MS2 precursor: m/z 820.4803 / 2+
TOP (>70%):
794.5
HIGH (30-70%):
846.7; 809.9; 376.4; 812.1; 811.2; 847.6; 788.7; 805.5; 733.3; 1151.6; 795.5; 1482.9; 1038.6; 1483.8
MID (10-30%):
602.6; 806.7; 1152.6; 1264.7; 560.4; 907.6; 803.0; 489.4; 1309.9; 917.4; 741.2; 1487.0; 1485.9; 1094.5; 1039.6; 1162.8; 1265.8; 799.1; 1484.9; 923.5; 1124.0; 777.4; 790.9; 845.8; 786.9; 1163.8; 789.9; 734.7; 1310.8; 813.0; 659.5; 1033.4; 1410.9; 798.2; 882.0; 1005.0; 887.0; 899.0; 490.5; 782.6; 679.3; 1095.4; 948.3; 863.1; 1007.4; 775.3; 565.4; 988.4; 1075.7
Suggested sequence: [TMT6plex]-TFSNDIMLLK[TMT6plex]
Est. probability: 0.99
Modifications: a TMT 6/10/11-plex tag on the N-terminus and a TMT 6/10/11-plex tag on K10; Intensity explained: 46%; Bond coverage: 9 of 9; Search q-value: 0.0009; Protein: Granzyme B(G,H) (Gzmb, P04187); Location: 104-113; Measured neutral mass: 1638.946 Da
Ions assigned:
b5+: 794.5
y5+: 846.7
y1+: 376.4
precursor-H2O++: 811.2
y5+ 13C: 847.6
b8+: 1151.6
b5+ 13C: 795.5
b7+: 1038.6
y3+: 602.6
b8+ 13C: 1152.6
b9+: 1264.7
b6+: 907.6
y2+: 489.4
y9+: 1309.9
b7+ 13C: 1039.6
y8+: 1162.8
b9+ 13C: 1265.8
b5-NH3+: 777.4
y8+ 13C: 1163.8
y9+ 13C: 1310.8
b4+: 679.3
b3+: 565.4
y7+: 1075.7

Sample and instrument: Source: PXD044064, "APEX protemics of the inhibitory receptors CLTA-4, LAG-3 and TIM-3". The sample comes from Mus musculus. The study asks whether T cell inhibitory receptors (CTLA-4, LAG3, TIM3) reside in distinct intracellular vesicle populations. APEX2 proximity labelling of the vesicular lumen was performed in primary mouse CD8+ cytotoxic T cells expressing APEX2/GFP-tagged receptors, with biotinylated proteins enriched and quantified by TMT 6-plex against negative controls. Sample conditions: strain: CL4 TCR transgenic BALB/c; material: CD8+ cytotoxic T cells; medium: IL-2 medium; extract: streptavidin pull-down of APEX2 biotinylated proteins. Proteolysis was carried out with trypsin. Instrument used: Orbitrap Fusion. Fragmentation used: CID. Fragment m/z values are accurate only to about 0.5.